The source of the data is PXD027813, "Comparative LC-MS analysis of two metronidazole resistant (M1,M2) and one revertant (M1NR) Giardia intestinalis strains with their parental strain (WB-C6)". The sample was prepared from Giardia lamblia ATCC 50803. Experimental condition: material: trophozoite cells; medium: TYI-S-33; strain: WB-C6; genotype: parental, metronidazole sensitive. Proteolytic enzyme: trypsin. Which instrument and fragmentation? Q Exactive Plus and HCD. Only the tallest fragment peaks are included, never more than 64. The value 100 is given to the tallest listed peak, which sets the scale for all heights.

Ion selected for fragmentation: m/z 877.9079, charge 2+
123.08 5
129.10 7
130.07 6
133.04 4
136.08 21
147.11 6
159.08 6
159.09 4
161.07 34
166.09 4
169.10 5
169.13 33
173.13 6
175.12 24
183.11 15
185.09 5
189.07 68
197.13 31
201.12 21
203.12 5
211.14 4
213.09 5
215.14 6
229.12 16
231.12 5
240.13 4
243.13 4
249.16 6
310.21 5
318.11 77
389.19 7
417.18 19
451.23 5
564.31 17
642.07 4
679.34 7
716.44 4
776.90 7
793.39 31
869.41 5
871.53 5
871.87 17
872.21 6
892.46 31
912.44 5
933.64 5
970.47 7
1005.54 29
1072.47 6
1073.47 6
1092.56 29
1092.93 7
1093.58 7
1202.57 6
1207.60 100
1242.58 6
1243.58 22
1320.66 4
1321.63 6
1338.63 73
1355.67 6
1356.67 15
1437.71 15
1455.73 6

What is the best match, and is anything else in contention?
GMEVMN(+0.98)SLVNDLFER (prob. 0.99)

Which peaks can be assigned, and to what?
161.07 is a2; 173.13 is internal SL-CO; 175.12 is y1; 183.11 is internal SL-H2O; 189.07 is b2; 201.12 is internal SL; 203.12 is internal VM-CO; 229.12 is internal EV; 231.12 is internal VM; 318.11 is b3; 389.19 is a4; 417.18 is b4; 451.23 is y3; 564.31 is y4; 679.34 is y5; 793.39 is y6; 892.46 is y7; 1005.54 is y8; 1092.56 is y9; 1207.60 is y10; 1338.63 is y11; 1437.71 is y12

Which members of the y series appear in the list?
y1, y3, y4, y5, y6, y7, y8, y9, y10, y11 and y12.

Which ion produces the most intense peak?
The ion observed at m/z 1207.60 is y10. It represents the last 10 residues (NSLVNDLFER), charge 1+.